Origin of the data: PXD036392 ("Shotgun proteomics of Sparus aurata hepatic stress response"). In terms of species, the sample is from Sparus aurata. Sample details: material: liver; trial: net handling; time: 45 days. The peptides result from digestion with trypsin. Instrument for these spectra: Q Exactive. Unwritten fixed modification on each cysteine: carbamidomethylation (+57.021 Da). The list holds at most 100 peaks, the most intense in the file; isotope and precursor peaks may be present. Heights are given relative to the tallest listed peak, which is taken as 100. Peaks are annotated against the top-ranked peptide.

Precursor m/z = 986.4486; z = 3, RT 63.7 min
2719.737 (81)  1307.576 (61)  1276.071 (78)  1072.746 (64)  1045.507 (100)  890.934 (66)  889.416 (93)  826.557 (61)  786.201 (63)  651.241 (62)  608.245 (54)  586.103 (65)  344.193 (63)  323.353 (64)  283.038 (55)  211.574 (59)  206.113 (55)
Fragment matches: b4 344.193, y8 889.416, y10 1045.507, y25^2 1307.576
Peptide candidates:
1. TGGKPVAASM(ox)CIGPEGDMHGVSPAECAVR - doubtful
2. TGGKPVAASMCIGPEGDM(ox)HGVSPAECAVR - doubtful
Too few site-determining ions to place the modification firmly.